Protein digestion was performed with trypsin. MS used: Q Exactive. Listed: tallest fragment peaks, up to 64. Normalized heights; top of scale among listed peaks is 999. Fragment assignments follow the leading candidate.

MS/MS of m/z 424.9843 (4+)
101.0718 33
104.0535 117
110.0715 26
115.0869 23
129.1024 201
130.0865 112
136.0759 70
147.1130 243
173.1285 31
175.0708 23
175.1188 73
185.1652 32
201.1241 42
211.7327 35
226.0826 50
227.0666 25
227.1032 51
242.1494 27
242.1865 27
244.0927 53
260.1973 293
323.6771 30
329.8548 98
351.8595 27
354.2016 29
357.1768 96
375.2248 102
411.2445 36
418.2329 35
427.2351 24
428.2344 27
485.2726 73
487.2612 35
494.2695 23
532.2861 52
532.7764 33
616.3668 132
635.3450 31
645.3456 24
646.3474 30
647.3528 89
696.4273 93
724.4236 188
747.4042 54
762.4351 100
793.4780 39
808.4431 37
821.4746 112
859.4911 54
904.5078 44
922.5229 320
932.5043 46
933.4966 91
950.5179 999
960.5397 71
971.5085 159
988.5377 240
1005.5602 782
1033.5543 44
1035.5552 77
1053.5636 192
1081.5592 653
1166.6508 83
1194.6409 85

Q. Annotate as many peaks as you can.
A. 950.5179 -> b8+ | 1081.5592 -> b9+ | 922.5229 -> a8+ | 260.1973 -> y2+ | 147.1130 -> y1+ | 129.1024 -> y1-H2O+ | 1053.5636 -> a9+ | 724.4236 -> b6+ | 616.3668 -> y5+ | 104.0535 -> imm M | 130.0865 -> y1-NH3+ | 821.4746 -> b7+ | 375.2248 -> y3+ | 357.1768 -> internal-LQD | 696.4273 -> a6+ | 933.4966 -> b8-NH3+ | 1194.6409 -> b10+ | 1166.6508 -> a10+ | 485.2726 -> y4-H2O+ | 747.4042 -> y6+ | 244.0927 -> internal-QD | 227.1032 -> internal-PE | 932.5043 -> b8-H2O+ | 793.4780 -> a7+ | 411.2445 -> b7++ | 101.0718 -> imm Q | 354.2016 -> b6-NH3++ | 242.1494 -> internal-LQ | 242.1865 -> y2-H2O+

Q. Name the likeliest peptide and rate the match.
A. RGRKPEPEMLQDLK (99%)

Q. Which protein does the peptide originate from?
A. Coproporphyrin III ferrochelatase (cpfC, P32396), residues 31 to 44.